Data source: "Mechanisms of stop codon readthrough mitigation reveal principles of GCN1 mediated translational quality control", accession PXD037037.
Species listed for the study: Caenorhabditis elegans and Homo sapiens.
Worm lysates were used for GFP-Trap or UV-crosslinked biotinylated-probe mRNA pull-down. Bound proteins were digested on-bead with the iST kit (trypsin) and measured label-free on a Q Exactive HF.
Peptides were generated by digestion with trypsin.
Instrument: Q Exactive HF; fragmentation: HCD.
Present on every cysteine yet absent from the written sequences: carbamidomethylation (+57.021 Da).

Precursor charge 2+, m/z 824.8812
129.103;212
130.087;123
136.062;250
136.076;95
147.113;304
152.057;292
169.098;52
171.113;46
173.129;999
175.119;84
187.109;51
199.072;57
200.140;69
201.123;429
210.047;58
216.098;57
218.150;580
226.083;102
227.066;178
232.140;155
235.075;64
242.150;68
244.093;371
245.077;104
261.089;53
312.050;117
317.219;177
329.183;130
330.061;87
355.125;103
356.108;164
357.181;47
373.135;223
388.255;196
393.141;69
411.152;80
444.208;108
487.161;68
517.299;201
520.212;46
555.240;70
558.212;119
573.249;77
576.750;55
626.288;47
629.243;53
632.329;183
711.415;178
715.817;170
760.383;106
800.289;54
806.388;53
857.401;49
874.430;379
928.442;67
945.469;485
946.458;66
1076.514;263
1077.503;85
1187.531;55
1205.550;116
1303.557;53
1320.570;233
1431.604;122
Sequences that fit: {"SLQDEMANQDEAVAK": "99%"}
Mods: none | Mass error: +4.1 ppm | Matched intensity: 73% | Bonds covered: 13 of 14 | Organism: Caenorhabditis elegans | Measured neutral mass: 1647.748 Da
Ion assignments:
mz,ion
129.103,y1-18
130.087,y1-17
147.113,y1
171.113,int AV
173.129,a2
200.140,y2-18
201.123,b2
216.098,int QD-28
218.150,y2
227.066,int DE-18
242.150,int LQ
244.093,int QD
245.077,int DE
261.089,int EM
317.219,y3
329.183,b3
355.125,int QDE-18
373.135,int QDE
388.255,y4
444.208,b4
517.299,y5
555.240,b5-18
573.249,b5
632.329,y6
715.817,y13-18^2
760.383,y7
857.401,y8-17
874.430,y8
928.442,y9-17
945.469,y9
1076.514,y10
1187.531,y11-18
1205.550,y11
1303.557,y12-17
1320.570,y12
1431.604,b13